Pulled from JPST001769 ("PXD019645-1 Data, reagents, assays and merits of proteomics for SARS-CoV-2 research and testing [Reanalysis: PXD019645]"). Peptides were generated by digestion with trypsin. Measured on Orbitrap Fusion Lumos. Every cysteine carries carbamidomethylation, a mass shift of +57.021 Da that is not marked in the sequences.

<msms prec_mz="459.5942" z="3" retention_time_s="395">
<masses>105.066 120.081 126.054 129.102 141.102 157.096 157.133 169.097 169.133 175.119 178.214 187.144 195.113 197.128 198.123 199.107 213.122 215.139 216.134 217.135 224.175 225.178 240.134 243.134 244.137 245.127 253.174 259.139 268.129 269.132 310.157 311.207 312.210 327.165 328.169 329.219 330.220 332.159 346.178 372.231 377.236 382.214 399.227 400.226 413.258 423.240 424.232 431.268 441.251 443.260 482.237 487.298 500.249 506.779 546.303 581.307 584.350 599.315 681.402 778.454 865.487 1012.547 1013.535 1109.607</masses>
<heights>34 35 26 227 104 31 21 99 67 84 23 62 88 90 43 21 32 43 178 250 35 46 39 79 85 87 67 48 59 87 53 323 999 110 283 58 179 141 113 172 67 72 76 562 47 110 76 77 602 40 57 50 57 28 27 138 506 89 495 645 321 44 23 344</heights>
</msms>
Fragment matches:
| m/z | ion |
|---|---|
| 120.081 | imm(F) |
| 169.133 | a2 |
| 175.119 | y1 |
| 197.128 | b2 |
| 332.159 | PFS internal |
| 487.298 | y4 |
| 500.249 | PAPFS internal |
| 506.779 | y9 2+ |
| 546.303 | y10-H2O 2+ |
| 581.307 | b6-H2O |
| 584.350 | y5 |
| 599.315 | b6 |
| 681.402 | y6 |
| 778.454 | y7 |
| 865.487 | y8 |
| 1012.547 | y9 |
| 1109.607 | y10 |
Peptide call: VPAPFSPPPSKPR
Confidence in the match: 99%
Close rivals: none found
Chemical formula: C65H101N17O16
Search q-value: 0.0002
Neutral mass: 1375.761 Da
Order not fixed by the main ion series: V1-P2, S10-P12